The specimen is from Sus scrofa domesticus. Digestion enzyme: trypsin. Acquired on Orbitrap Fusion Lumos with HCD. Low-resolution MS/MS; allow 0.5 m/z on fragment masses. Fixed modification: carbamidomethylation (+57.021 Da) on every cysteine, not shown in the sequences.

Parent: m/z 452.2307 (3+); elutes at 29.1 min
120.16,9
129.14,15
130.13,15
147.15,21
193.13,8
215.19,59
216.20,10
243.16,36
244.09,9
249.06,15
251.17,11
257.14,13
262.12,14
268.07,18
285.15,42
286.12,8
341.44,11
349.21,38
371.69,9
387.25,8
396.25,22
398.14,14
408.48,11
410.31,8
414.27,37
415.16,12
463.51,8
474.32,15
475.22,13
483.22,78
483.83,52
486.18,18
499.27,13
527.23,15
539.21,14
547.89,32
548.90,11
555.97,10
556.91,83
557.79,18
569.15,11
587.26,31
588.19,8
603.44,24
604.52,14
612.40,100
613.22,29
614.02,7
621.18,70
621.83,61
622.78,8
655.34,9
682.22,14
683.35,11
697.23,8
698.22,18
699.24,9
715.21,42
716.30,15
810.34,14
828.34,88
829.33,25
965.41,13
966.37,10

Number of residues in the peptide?
11 residues.

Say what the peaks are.
147.15 is y1 +K | 262.12 is y2 +D | 349.21 is y3 +S | 486.18 is y4 +H | 587.26 is y5 +T | 715.21 is y6 +Q | 828.34 is y7 +L | 965.41 is y8 +H | 483.22 is y8^2 | 556.91 is y9^2 +F | 621.18 is y10^2 +E | 243.16 is b2 +IE | 527.23 is b4 +FH | 697.23 is y6-H2O | 215.19 is a2 | 499.27 is a4 | 120.16 is immonium F | 588.19 is y5 isotope | 716.30 is y6 isotope | 829.33 is y7 isotope | 966.37 is y8 isotope

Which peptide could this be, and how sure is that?
IEFHLQTHSDK
Confidence in the match: almost certain
Also possible: none found

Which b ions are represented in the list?
b2 and b4.

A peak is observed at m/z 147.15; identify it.
m/z: 147.15 | Ion: y1 | Description: the last residue (K), charge 1+

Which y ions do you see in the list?
y1, y2, y3, y4, y5, y6, y7, y8, y9 and y10.